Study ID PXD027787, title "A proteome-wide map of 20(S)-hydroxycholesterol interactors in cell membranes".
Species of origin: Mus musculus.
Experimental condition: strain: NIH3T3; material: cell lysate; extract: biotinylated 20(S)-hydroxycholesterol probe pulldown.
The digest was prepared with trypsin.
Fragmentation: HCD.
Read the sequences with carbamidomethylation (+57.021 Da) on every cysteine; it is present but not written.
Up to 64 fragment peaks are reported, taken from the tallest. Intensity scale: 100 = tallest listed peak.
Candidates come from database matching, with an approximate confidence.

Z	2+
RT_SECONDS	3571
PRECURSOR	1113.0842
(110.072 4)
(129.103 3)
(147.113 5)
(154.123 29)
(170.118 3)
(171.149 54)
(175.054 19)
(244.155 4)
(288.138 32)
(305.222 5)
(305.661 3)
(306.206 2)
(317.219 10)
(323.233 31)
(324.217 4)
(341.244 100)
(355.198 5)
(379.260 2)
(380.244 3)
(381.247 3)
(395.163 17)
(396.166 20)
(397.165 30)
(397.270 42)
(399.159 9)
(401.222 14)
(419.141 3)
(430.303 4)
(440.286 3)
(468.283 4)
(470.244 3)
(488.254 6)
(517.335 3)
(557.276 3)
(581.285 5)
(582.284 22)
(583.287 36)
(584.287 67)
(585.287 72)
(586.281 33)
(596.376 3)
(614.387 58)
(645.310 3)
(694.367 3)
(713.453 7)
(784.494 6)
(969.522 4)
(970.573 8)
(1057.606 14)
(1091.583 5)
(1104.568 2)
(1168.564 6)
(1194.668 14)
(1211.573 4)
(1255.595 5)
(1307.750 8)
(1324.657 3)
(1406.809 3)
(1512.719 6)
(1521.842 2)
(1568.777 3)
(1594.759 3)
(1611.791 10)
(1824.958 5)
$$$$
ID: (carb)-MLISSEDVLHSWAVPSLGLK (0.90)
Modified residues: carbamylation on the N-terminus; Formula: C100H161N25O30S; Calculated monoisotopic mass: 2224.1562 Da; Explained intensity: 31%; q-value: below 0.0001; Neutral mass: 2224.154 Da
Explained peaks: {"147.11": "y1", "317.22": "y3", "430.30": "y4", "517.34": "y5", "614.39": "y6", "713.45": "y7", "784.49": "y8", "970.57": "y9", "1057.61": "y10", "1194.67": "y11", "1307.75": "y12", "1406.81": "y13", "1521.84": "y14", "1824.96": "y17", "969.52": "y18++", "175.05": "b1", "288.14": "b2", "401.22": "b3", "488.25": "b4", "1168.56": "b10", "1255.60": "b11", "1512.72": "b13", "1611.79": "b14", "129.10": "y1-H2O", "596.38": "y6-H2O", "470.24": "b4-H2O", "557.28": "b5-H2O", "1104.57": "prec-NH3++", "355.20": "internal AVPS", "419.14": "internal SSED", "468.28": "internal PSLGL", "110.07": "immonium H"}